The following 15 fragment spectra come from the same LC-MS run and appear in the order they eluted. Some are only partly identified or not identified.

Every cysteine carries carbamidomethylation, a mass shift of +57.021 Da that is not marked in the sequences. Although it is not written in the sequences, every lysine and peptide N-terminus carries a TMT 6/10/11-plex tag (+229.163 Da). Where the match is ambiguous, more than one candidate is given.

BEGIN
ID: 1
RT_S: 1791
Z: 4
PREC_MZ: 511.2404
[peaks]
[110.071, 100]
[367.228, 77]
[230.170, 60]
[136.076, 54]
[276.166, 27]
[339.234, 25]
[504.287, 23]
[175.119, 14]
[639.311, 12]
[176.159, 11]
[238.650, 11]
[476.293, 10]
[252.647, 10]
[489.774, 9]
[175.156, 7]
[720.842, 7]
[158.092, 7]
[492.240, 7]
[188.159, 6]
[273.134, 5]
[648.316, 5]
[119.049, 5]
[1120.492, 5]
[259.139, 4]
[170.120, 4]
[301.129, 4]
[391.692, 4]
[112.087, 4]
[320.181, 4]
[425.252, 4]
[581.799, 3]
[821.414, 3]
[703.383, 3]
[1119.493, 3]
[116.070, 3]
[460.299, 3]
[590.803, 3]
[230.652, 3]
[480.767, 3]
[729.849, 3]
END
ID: HHYDS(ph)DEKSETR
Estimated confidence: 0.98
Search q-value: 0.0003
Protein: ATP-dependent RNA helicase DDX50 (DDX50, Q9BQ39)
Neutral mass: 2040.932 Da
Order not fixed by the main ion series: Y3-D4, S5-D6, S9-E10
Ion assignments:
- 175.12: y(1)
- 276.17: y(2)
- 492.24: y(4)
- 425.25: y(5)++
- 489.77: y(6)++
- 367.23: b(1)
- 504.29: b(2)
- 252.65: b(2)++
- 391.69: b(4)++
- 158.09: y(1)-NH3
- 259.14: y(2)-NH3
- 480.77: y(6)-H2O++
- 581.80: y(8)-H3PO4++
- 639.31: y(9)-H3PO4++
- 720.84: y(10)-H3PO4++
- 339.23: a(1)
- 476.29: a(2)
- 273.13: internal HY-CO
- 301.13: internal HY
- 703.38: internal EKSE
- 110.07: H immonium
- 112.09: R-NH3 immonium
- 136.08: Y immonium
- 230.17: whole tag

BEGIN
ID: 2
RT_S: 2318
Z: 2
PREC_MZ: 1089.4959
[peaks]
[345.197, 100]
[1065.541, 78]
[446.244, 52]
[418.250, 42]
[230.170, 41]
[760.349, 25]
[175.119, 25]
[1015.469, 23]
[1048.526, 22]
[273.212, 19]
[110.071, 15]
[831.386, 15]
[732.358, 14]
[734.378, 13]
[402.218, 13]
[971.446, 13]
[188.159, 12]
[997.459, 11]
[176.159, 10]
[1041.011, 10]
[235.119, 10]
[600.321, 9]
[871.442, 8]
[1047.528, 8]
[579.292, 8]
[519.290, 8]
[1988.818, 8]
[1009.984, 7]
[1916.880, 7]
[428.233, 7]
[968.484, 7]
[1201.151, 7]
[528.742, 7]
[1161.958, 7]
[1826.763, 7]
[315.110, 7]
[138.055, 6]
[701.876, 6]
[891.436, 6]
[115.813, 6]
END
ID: DTPGCATT(ph)PPHSQASSVR
Estimated confidence: 0.95
Competing matches: DTPGCAT(ph)TPPHSQASSVR [0.05]
Same sequence; the site is what is uncertain.
Protein: TATA box-binding protein-associated factor RNA polymerase I subunit C (TAF1C, Q15572)
Neutral mass: 2176.977 Da
Order not fixed by the main ion series: P3-G4, T7-T8, S12-Q13, A14-V17
Ion assignments for the first candidate:
- 175.12: y(1)
- 519.29: y(5)
- 734.38: y(7)
- 871.44: y(8)
- 968.48: y(9)
- 1065.54: y(10)
- 345.20: b(1)
- 446.24: b(2)
- 600.32: b(4)
- 760.35: b(5)
- 831.39: b(6)
- 1047.53: y(10)-H2O
- 428.23: b(2)-H2O
- 1015.47: b(8)-H3PO4
- 418.25: a(2)
- 732.36: a(5)
- 235.12: internal PH
- 315.11: internal PGC
- 110.07: H immonium
- 230.17: whole tag

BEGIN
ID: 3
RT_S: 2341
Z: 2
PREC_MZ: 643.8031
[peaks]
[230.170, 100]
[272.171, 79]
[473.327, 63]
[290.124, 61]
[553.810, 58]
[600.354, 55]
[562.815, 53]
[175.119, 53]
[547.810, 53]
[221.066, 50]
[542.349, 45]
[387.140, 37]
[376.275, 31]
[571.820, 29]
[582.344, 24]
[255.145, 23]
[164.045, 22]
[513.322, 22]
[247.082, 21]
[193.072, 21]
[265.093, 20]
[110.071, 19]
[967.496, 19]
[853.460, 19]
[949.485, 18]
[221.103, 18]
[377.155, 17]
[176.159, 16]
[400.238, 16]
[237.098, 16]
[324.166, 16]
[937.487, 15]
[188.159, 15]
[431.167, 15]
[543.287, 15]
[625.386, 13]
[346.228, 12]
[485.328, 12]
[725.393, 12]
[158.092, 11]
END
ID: M(ox)SLS(ph)PSSPR
Estimated confidence: 0.85
Competing matches: M(ox)S(ph)LSPSSPR [0.05]; M(ox)SLSPSS(ph)PR [0.05]
Same sequence; the site is what is uncertain.
Protein: Ankyrin repeat and LEM domain-containing protein 2 (ANKLE2, Q86XL3)
Neutral mass: 1285.592 Da
Order not fixed by the main ion series: M1-S4, P5-S7
Ion assignments for the first candidate:
- 175.12: y(1)
- 272.17: y(2)
- 543.29: y(5)
- 158.09: y(1)-NH3
- 255.15: y(2)-NH3
- 725.39: y(7)-H3PO4
- 400.24: b(2)-CH4SO
- 513.32: b(3)-CH4SO
- 230.17: whole tag

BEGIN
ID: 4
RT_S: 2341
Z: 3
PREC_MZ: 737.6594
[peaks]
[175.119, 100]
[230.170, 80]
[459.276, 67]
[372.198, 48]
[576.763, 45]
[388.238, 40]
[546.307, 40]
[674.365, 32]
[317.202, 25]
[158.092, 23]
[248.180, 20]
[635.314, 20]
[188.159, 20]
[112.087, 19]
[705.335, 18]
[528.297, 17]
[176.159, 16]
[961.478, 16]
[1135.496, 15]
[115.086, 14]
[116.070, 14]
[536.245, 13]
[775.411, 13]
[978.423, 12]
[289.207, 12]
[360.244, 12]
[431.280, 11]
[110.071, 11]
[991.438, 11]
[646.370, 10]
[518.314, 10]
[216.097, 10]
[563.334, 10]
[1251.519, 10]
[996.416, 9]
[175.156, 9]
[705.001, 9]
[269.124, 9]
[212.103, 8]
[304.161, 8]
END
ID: SAASQTADGSGCRVS(ph)YER
Estimated confidence: 0.95
Protein: Rap guanine nucleotide exchange factor 1 (RAPGEF1, Q13905)
Neutral mass: 2209.956 Da
Order not fixed by the main ion series: A7-D8, G9-Y16
Ion assignments:
- 175.12: y(1)
- 304.16: y(2)
- 317.20: b(1)
- 388.24: b(2)
- 459.28: b(3)
- 546.31: b(4)
- 674.37: b(5)
- 775.41: b(6)
- 961.48: b(8)
- 158.09: y(1)-NH3
- 536.25: y(4)-H3PO4
- 635.31: y(5)-H3PO4
- 576.76: y(10)-H3PO4++
- 528.30: b(4)-H2O
- 289.21: a(1)
- 360.24: a(2)
- 431.28: a(3)
- 518.31: a(4)
- 646.37: a(5)
- 705.00: parent-H3PO4+++
- 216.10: internal SQ
- 112.09: R-NH3 immonium
- 230.17: whole tag
- 705.34: parent-H3PO4+++ iso1

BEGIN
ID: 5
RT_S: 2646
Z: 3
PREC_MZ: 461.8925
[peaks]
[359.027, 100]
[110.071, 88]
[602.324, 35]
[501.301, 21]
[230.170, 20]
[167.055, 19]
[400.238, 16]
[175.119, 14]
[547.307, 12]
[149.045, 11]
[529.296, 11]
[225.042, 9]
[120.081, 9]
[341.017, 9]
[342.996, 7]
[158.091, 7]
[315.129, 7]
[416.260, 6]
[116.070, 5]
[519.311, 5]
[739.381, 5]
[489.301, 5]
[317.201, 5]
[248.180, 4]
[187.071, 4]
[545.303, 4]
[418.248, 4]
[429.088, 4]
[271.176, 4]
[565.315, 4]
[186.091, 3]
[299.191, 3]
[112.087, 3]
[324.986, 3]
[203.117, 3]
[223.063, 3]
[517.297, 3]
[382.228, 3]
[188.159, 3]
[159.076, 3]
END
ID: ST(ph)FHGEQLR
Estimated confidence: 0.90
Competing matches: S(ph)TFHGEQLR [0.10]
Same sequence; the site is what is uncertain.
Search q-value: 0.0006
Protein: Serine/threonine-protein kinase MARK1 (MARK1, Q9P0L2)
Neutral mass: 1382.656 Da
Order not fixed by the main ion series: T2-F3, Q7-L8
Ion assignments for the first candidate:
- 175.12: y(1)
- 416.26: y(3)
- 545.30: y(4)
- 602.32: y(5)
- 739.38: y(6)
- 317.20: b(1)
- 158.09: y(1)-NH3
- 271.18: y(2)-NH3
- 400.24: b(2)-H3PO4
- 547.31: b(3)-H3PO4
- 159.08: internal GE-CO
- 187.07: internal GE
- 315.13: internal GEQ
- 110.07: H immonium
- 112.09: R-NH3 immonium
- 120.08: F immonium
- 230.17: whole tag

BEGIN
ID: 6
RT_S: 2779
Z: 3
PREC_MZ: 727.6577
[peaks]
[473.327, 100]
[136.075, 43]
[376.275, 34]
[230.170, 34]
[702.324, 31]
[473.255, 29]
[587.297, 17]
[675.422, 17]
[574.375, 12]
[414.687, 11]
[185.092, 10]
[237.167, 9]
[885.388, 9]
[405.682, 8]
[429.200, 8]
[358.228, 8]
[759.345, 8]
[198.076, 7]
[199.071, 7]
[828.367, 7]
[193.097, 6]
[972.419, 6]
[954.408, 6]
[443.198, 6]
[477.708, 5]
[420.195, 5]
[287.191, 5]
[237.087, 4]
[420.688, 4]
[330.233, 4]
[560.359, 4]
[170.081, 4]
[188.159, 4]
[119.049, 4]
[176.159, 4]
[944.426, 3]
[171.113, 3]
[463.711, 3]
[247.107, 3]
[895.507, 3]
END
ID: GADNDGS(ph)GSESGYTTPK
Estimated confidence: 0.90
Protein: FMR1-interacting protein NUFIP2 (NUFIP2, Q7Z417)
Neutral mass: 2179.951 Da
Order not fixed by the main ion series: S7-S11, G12-Y13
Ion assignments:
- 376.28: y(1)
- 473.33: y(2)
- 237.17: y(2)++
- 574.38: y(3)
- 675.42: y(4)
- 895.51: y(6)
- 287.19: b(1)
- 358.23: b(2)
- 473.26: b(3)
- 587.30: b(4)
- 702.32: b(5)
- 759.35: b(6)
- 828.37: b(7)-H3PO4
- 885.39: b(8)-H3PO4
- 972.42: b(9)-H3PO4
- 330.23: a(2)
- 136.08: Y immonium
- 230.17: whole tag

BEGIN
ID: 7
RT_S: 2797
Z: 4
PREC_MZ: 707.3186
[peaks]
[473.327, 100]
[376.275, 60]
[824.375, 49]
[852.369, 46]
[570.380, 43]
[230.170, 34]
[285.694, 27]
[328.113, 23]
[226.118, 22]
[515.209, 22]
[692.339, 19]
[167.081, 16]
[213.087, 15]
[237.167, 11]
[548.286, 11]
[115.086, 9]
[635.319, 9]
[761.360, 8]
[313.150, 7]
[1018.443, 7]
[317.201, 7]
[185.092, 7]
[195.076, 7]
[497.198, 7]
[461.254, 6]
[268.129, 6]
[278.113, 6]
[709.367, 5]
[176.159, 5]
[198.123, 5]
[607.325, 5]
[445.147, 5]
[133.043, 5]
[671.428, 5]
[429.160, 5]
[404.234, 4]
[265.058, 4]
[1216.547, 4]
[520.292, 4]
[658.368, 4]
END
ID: SSGSSGCPS(ph)PTPQSSDPDDTPPK
Estimated confidence: 0.65
Competing matches: SSGSSGCPSPT(ph)PQSSDPDDTPPK [0.25]; SSGSSGCPSPTPQS(ph)SDPDDTPPK [0.05]; SSGSSGCPSPTPQSS(ph)DPDDTPPK [0.05]
Same sequence; the site is what is uncertain.
Protein: Chromobox protein homolog 6 (CBX6, O95503)
Neutral mass: 2825.245 Da
Ion assignments for the first candidate:
- 376.28: y(1)
- 473.33: y(2)
- 237.17: y(2)++
- 570.38: y(3)
- 285.69: y(3)++
- 671.43: y(4)
- 317.20: b(1)
- 404.23: b(2)
- 461.25: b(3)
- 548.29: b(4)
- 635.32: b(5)
- 692.34: b(6)
- 852.37: b(7)
- 1018.44: b(9)-H3PO4
- 1216.55: b(11)-H3PO4
- 520.29: a(4)
- 607.33: a(5)
- 824.38: a(7)
- 185.09: internal DP-CO
- 198.12: internal PQ-CO
- 213.09: internal DP
- 226.12: internal PQ
- 265.06: internal PS(ph)
- 313.15: internal PQS
- 328.11: internal DPD
- 429.16: internal PDDT
- 515.21: internal PQSSD
- 133.04: C(cam) immonium
- 230.17: whole tag

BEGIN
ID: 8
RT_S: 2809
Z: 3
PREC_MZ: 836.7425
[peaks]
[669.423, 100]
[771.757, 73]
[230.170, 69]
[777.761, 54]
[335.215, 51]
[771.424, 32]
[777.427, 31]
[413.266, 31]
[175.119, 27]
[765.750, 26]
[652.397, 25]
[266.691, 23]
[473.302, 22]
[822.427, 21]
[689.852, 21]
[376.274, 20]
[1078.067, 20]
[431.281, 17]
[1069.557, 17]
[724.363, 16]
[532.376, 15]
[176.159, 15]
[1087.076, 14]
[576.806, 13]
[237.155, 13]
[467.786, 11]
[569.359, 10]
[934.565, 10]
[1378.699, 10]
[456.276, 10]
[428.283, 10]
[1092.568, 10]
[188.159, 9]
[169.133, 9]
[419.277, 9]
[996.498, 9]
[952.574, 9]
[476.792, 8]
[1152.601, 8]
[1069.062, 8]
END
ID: RSRLT(ph)PVS(ph)PESSSTEEK
Estimated confidence: 0.75
Competing matches: RS(ph)RLTPVS(ph)PESSSTEEK [0.05]
Same sequence; the site is what is uncertain.
Protein: Sequestosome-1 (SQSTM1, Q13501)
Neutral mass: 2507.206 Da
Ion assignments for the first candidate:
- 376.27: y(1)
- 822.43: y(5)
- 996.50: y(7)
- 473.30: b(2)
- 237.16: b(2)++
- 456.28: b(2)-NH3
- 413.27: b(5)-H3PO4++
- 230.17: whole tag

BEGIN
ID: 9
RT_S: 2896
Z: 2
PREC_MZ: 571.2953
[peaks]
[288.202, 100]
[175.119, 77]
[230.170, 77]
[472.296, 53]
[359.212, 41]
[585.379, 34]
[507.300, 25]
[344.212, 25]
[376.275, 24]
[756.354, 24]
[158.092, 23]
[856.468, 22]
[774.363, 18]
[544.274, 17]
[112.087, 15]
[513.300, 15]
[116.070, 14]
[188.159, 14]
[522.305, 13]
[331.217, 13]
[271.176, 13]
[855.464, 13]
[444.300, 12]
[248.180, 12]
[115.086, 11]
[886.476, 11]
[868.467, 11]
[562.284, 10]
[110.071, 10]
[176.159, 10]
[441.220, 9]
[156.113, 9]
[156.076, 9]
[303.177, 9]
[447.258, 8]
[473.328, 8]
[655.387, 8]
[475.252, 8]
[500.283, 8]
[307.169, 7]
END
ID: ELLSS(ph)QR
Estimated confidence: 0.70
Competing matches: ELLS(ph)SQR [0.25]
Same sequence; the site is what is uncertain.
Protein: SH3 and PX domain-containing protein 2B (SH3PXD2B, A1X283)
Neutral mass: 1140.576 Da
Ion assignments for the first candidate:
- 175.12: y(1)
- 303.18: y(2)
- 359.21: b(1)
- 472.30: b(2)
- 585.38: b(3)
- 158.09: y(1)-NH3
- 331.22: a(1)
- 444.30: a(2)
- 522.31: parent-H3PO4++
- 562.28: parent-H2O++
- 112.09: R-NH3 immonium
- 230.17: whole tag

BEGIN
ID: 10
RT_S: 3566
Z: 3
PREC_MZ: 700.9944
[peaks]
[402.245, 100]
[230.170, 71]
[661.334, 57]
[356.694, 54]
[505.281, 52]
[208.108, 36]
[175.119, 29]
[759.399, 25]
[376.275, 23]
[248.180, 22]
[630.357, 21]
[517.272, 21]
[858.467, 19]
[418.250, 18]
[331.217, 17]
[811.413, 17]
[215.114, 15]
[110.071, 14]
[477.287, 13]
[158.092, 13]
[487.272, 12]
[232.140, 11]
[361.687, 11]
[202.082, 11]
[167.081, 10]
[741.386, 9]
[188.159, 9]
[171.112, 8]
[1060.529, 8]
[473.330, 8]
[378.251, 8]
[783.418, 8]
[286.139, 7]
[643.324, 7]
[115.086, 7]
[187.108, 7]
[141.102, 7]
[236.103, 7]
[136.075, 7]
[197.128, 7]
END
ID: TSSSS(ph)PANSDVEIDGIGR
Estimated confidence: 0.70
Competing matches: TSSS(ph)SPANSDVEIDGIGR [0.25]
Same sequence; the site is what is uncertain.
Protein: Zinc finger C3H1 domain-containing protein (ZFC3H1, O60293)
Neutral mass: 2099.961 Da
Ion assignments for the first candidate:
- 175.12: y(1)
- 232.14: y(2)
- 402.25: y(4)
- 517.27: y(5)
- 630.36: y(6)
- 759.40: y(7)
- 858.47: y(8)
- 1060.53: y(10)
- 331.22: b(1)
- 418.25: b(2)
- 505.28: b(3)
- 158.09: y(1)-NH3
- 215.11: y(2)-NH3
- 741.39: y(7)-H2O
- 487.27: b(3)-H2O
- 661.33: b(5)-H3PO4
- 477.29: a(3)
- 171.11: internal GI
- 202.08: internal NS
- 286.14: internal IDG
- 230.17: whole tag

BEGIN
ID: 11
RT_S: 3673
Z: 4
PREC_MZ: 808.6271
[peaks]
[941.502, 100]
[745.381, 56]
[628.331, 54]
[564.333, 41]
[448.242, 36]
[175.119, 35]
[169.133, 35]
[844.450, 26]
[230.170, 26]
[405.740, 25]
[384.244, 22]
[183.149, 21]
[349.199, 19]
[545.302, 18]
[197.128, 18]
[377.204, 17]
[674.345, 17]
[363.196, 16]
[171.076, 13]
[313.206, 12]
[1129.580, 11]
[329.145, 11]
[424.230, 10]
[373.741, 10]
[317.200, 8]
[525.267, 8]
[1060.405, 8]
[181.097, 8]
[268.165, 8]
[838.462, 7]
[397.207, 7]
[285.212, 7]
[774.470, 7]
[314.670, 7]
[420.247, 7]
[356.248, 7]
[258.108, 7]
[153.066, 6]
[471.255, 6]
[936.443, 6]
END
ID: M(ox)APT(ph)PIPTRS(ph)PSDSSTASTPVAEQIER
Estimated confidence: 0.35
Competing matches: M(ox)APT(ph)PIPTRSPSDS(ph)STASTPVAEQIER [0.10]; M(ox)APT(ph)PIPTRSPSDSS(ph)TASTPVAEQIER [0.10]; M(ox)APT(ph)PIPTRSPS(ph)DSSTASTPVAEQIER [0.10]
Same sequence; the site is what is uncertain.
Neutral mass: 3230.479 Da
Ion assignments for the first candidate:
- 175.12: y(1)
- 674.35: y(5)
- 745.38: y(6)
- 844.45: y(7)
- 941.50: y(8)
- 471.26: y(8)++
- 1129.58: y(10)
- 377.20: b(1)
- 448.24: b(2)
- 936.44: b(6)
- 384.24: b(2)-CH4SO
- 628.33: b(4)-H3PO4
- 838.46: b(6)-H3PO4
- 420.25: a(2)
- 169.13: internal PV-CO
- 197.13: internal PV
- 258.11: internal EQ
- 268.17: internal PVA
- 329.15: internal AEQ
- 397.21: internal PVAE
- 525.27: internal PVAEQ
- 230.17: whole tag

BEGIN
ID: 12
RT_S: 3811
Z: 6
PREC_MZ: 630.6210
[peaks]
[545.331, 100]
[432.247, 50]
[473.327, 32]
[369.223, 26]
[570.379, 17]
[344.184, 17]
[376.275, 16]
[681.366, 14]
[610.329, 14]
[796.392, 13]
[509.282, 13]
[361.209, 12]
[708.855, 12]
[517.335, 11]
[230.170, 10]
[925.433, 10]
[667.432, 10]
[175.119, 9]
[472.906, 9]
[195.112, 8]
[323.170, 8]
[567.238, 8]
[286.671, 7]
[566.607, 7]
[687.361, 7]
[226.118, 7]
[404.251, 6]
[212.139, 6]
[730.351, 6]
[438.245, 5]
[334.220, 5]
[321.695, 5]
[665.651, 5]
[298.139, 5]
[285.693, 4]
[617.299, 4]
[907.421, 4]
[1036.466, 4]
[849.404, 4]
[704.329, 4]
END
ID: RADDFPVRDDPS(ph)DVT(ph)DEDEGPAEPPPPPK
Estimated confidence: 0.90
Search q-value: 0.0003
Protein: Rab-like protein 6 (RABL6, Q3YEC7)
Neutral mass: 3777.682 Da
Order not fixed by the main ion series: R1-D3, F5-D10, P11-P25
Ion assignments:
- 376.28: y(1)
- 473.33: y(2)
- 570.38: y(3)
- 285.69: y(3)++
- 667.43: y(4)
- 334.22: y(4)++
- 286.67: b(3)++
- 687.36: b(4)
- 344.18: b(4)++
- 708.86: b(10)++
- 472.91: b(10)+++
- 849.40: b(13)-H3PO4++
- 226.12: internal GPA
- 298.14: internal PAE
- 230.17: whole tag

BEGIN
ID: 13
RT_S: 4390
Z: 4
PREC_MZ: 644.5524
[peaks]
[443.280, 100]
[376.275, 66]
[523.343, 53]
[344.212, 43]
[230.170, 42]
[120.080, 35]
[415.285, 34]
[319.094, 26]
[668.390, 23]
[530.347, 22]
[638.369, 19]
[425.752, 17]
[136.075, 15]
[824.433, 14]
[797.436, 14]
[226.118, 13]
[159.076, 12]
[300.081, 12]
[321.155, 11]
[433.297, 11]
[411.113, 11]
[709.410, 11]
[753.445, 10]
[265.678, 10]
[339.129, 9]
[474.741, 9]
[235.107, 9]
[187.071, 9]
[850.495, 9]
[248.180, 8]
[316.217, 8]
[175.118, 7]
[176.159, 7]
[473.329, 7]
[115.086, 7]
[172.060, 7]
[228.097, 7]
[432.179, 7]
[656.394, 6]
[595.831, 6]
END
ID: NVPQEES(ph)LEDSDVDADFK
Estimated confidence: 0.80
Competing matches: NVPQEESLEDS(ph)DVDADFK [0.20]
Same sequence; the site is what is uncertain.
Protein: Importin subunit alpha-4 (KPNA3, O00505)
Neutral mass: 2574.180 Da
Ion assignments for the first candidate:
- 376.28: y(1)
- 523.34: y(2)
- 638.37: y(3)
- 709.41: y(4)
- 824.43: y(5)
- 344.21: b(1)
- 443.28: b(2)
- 668.39: b(4)
- 797.44: b(5)
- 316.22: a(1)
- 415.29: a(2)
- 159.08: internal DA-CO
- 187.07: internal DA
- 226.12: internal PQ
- 120.08: F immonium
- 230.17: whole tag

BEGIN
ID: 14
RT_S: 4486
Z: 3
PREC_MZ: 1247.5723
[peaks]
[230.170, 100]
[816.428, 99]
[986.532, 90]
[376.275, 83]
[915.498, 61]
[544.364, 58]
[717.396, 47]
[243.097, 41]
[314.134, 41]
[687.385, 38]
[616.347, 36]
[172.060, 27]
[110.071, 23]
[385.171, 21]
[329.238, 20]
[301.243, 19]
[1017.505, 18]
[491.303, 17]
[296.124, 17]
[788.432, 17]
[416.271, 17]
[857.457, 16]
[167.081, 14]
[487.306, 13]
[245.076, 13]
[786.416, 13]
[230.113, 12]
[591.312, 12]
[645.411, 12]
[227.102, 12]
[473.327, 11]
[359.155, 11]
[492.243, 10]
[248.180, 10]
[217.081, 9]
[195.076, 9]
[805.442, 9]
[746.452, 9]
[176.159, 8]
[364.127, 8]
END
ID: VSAEAEVAPVS(ph)PEVTQEVVEEHCAS(ph)PEDK
Estimated confidence: 0.90
Competing matches: VSAEAEVAPVSPEVT(ph)QEVVEEHCAS(ph)PEDK [0.10]
Same sequence; the site is what is uncertain.
Protein: Microtubule-associated protein 1B (MAP1B, P46821)
Neutral mass: 3739.695 Da
Order not fixed by the main ion series: P9-S25, P26-E27
Ion assignments for the first candidate:
- 376.28: y(1)
- 491.30: y(2)
- 717.40: y(4)
- 329.24: b(1)
- 416.27: b(2)
- 487.31: b(3)
- 616.35: b(4)
- 687.39: b(5)
- 816.43: b(6)
- 915.50: b(7)
- 986.53: b(8)
- 786.42: y(5)-H3PO4
- 857.46: y(6)-H3PO4
- 301.24: a(1)
- 788.43: a(6)
- 217.08: internal ED-CO
- 227.10: internal PE
- 230.11: internal TQ
- 245.08: internal ED
- 359.16: internal TQE
- 364.13: internal PVS(ph)
- 110.07: H immonium
- 230.17: whole tag

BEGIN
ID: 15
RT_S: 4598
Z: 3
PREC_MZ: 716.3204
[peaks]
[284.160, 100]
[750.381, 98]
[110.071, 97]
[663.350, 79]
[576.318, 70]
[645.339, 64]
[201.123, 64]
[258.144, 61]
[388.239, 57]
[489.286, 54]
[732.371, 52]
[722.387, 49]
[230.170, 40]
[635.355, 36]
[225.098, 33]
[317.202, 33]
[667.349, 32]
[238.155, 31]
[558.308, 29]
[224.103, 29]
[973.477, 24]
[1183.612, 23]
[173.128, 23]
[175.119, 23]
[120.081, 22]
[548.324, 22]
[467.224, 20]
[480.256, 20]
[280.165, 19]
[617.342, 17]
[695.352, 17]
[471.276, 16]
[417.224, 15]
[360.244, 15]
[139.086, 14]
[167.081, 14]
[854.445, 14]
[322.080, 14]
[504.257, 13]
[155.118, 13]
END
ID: SATSSSPGS(ph)PLHSLETS(ph)L
Estimated confidence: 0.65
Competing matches: SATSSSPGS(ph)PLHS(ph)LETSL [0.15]; SATSSSPGS(ph)PLHSLET(ph)SL [0.10]
Same sequence; the site is what is uncertain.
Neutral mass: 2145.939 Da
Ion assignments for the first candidate:
- 317.20: b(1)
- 388.24: b(2)
- 489.29: b(3)
- 576.32: b(4)
- 663.35: b(5)
- 750.38: b(6)
- 201.12: y(2)-H3PO4
- 471.28: b(3)-H2O
- 558.31: b(4)-H2O
- 645.34: b(5)-H2O
- 732.37: b(6)-H2O
- 973.48: b(9)-H3PO4
- 1183.61: b(11)-H3PO4
- 360.24: a(2)
- 548.32: a(4)
- 635.36: a(5)
- 722.39: a(6)
- 225.10: internal HS
- 322.08: internal PGS(ph)
- 467.22: internal HSLE
- 110.07: H immonium
- 230.17: whole tag

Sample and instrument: Sample: Homo sapiens. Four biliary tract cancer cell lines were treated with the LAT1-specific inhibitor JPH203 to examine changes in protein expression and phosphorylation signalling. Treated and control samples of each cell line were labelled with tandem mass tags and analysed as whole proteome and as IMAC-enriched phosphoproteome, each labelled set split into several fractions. Conditions of this sample: strain: KKU-100; material: biliary tract cancer cells; extract: IMAC phosphopeptide enrichment. Protease: trypsin. Recorded on Q Exactive.